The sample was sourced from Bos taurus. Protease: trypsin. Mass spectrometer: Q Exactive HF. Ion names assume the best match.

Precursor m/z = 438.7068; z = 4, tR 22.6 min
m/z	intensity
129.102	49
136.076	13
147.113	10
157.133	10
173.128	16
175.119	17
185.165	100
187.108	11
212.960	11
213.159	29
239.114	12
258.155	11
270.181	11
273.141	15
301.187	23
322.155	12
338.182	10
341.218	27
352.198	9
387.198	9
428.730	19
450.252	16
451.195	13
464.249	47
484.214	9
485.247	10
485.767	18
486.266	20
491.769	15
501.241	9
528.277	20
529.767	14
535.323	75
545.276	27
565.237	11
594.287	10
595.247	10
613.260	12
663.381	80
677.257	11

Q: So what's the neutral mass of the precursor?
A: 1750.798 Da; that is (m/z − 1.00728) times 4.

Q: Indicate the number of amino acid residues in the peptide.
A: It has 14 residues.

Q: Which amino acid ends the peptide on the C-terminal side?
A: Arginine, written R.

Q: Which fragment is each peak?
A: 175.119 y1, 322.155 y2, 451.195 y3, 565.237 y4, 486.266 b4, 428.730 b7^2, 464.249 b8^2, 529.767 b9^2, 594.287 b10^2, 258.155 y2-64, 387.198 y3-64, 501.241 y4-64, 677.257 y5-17

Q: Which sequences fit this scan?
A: KVEEVRDAMENEM(+15.99)R, 99%
Apparently also in the isolation window: LVGAPPPPK, charge 2, m/z 438.27; its peaks: 147.113 y1, 213.159 b2, 270.181 b3, 341.218 b4, 535.323 b6, 663.381 y7